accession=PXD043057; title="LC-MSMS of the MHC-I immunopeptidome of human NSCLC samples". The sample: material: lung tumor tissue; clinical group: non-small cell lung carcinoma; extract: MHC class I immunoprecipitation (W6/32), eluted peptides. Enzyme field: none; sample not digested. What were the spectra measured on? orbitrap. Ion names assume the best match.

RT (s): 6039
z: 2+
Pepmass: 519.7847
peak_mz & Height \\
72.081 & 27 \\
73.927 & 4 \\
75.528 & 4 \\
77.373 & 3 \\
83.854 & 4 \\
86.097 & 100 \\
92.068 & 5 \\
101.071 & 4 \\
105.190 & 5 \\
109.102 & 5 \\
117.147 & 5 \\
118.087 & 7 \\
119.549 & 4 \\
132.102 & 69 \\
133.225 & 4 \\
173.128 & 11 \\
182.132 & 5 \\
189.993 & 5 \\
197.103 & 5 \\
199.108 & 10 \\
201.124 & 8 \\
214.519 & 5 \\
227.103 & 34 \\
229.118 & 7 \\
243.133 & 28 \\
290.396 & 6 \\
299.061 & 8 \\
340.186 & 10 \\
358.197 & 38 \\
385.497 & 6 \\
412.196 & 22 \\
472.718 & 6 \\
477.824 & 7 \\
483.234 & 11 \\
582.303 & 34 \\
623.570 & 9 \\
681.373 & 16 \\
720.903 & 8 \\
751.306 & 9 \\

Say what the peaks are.
immonium V (72.081), immonium L/I (86.097), immonium Q (101.071), y1 (132.102), internal-PE-CO (199.108), internal-PE (227.103), y2-H2O (243.133), y3-H2O (340.186), y3 (358.197), internal-PWQ (412.196), b4 (483.234), b5 (582.303), b6 (681.373)

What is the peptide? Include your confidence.
APWQVVPEL (95%)

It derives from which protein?
Transmembrane channel-like protein 8 (TMC8, Q8IU68), residues 570 to 578.